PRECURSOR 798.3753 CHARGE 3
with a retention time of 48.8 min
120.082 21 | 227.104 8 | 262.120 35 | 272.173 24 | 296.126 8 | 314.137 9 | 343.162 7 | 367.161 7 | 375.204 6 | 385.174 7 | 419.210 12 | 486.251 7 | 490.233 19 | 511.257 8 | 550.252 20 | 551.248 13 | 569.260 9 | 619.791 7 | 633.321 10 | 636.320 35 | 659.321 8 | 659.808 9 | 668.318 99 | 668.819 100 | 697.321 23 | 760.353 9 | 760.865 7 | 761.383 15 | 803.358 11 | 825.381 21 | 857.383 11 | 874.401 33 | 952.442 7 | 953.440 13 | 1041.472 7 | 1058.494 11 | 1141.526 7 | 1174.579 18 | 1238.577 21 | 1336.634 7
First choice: FNLDPESAPSPPSTQQFMM[+15.9949]PR
Match confidence: 0.95
PTMs: oxidation on M19
Precursor error: +8.9 ppm
Matched intensity: 91%
Organism: Homo sapiens
Measured neutral mass: 2392.104 Da
Order not fixed by the main ion series: F1-N2, P5-S7, P9-S10, S13-T14, P20-R21
Ions assigned: 272.17 y2, 419.21 y3, 550.25 y4, 697.32 y5, 825.38 y6, 953.44 y7, 1141.53 y9, 1238.58 y10, 619.79 y10^2, 668.32 y11^2, 760.35 y13^2, 952.44 y17^2, 262.12 b2, 375.20 b3, 490.23 b4, 803.36 b7, 874.40 b8, 1058.49 b10, 486.25 y4-64, 633.32 y5-64, 761.38 y6-64, 1174.58 y10-64, 636.32 y11-64^2, 659.81 y11-17^2, 227.10 internal-PE, 296.13 internal-PES-18, 314.14 internal-PES, 343.16 internal-NLD, 385.17 internal-PESA, 511.26 internal-PPSTQ, 569.26 internal-PESAPS, 120.08 imm F, 668.82 y11^2 iso1

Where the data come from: The specimen is from Homo sapiens. Digested with trypsin. Acquired with HCD fragmentation.